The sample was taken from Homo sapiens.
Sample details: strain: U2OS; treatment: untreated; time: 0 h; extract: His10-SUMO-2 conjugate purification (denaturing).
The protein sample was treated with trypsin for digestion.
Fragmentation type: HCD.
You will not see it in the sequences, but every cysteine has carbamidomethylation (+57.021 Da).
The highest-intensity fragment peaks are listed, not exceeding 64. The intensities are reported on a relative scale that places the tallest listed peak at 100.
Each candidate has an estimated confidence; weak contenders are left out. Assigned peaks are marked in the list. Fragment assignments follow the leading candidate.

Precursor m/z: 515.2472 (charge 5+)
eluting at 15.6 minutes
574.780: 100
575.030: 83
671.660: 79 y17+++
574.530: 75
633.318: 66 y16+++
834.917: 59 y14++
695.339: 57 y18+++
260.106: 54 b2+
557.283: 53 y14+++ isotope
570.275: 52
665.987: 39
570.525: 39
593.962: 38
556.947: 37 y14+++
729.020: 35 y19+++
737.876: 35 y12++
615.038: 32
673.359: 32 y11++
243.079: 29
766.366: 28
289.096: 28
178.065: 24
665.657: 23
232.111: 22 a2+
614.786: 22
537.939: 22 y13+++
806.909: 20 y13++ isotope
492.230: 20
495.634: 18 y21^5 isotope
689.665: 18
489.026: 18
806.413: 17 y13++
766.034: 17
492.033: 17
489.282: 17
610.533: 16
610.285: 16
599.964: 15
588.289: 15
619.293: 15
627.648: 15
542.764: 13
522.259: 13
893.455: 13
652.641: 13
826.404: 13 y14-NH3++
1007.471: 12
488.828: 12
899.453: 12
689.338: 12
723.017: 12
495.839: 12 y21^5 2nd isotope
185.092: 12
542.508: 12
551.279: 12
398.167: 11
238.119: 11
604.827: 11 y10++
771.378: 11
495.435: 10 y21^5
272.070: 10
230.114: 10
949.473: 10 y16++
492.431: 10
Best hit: VCQTADTQGHEHQTTRRSFNAK [90%]
Formula: C104H166N38O37S | Monoisotopic mass: 2571.1997 Da | Share of listed intensity explained: 39% | Taxon: Homo sapiens | Stretches of unproven order: T7-Q8, Q13-K22